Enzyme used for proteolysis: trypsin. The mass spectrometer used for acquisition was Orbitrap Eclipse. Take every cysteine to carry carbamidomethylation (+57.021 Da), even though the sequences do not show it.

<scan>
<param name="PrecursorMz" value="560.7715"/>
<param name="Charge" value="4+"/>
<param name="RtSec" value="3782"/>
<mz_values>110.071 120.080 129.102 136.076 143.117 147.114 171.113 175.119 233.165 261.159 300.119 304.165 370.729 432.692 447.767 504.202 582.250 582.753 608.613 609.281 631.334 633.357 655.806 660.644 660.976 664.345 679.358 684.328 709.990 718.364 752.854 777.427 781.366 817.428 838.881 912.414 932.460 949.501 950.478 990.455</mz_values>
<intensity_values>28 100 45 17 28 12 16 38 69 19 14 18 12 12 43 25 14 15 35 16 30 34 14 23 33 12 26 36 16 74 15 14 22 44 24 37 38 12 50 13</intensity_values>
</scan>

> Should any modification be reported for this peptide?
No modification to report.

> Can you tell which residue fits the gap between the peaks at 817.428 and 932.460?
The difference is 115.032, which corresponds to aspartate (D), residue mass 115.027.

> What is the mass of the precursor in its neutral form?
The neutral mass is 2239.057 Da, from (m/z − 1.00728) × 4.

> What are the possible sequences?
LFGVFDGHGPSGHDVSGYVHR
Confidence: 0.99
Competing matches: none

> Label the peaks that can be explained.
  110.071 imm(H)
  120.080 imm(F)
  136.076 imm(Y)
  175.119 y1
  233.165 a2
  261.159 b2
  304.165 int(FGV)
  608.613 y17 3+
  631.334 y5
  660.644 y19 3+
  660.976 y19 3+ 13C
  684.328 y13 2+
  718.364 y6
  752.854 y14 2+
  781.366 y15 2+
  817.428 y7
  838.881 y16 2+
  912.414 y17 2+
  932.460 y8
  990.455 y19 2+

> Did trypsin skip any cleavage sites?
No missed cleavages.

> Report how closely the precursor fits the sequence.
The theoretical m/z is 560.7713, which gives an error of +0.4 ppm.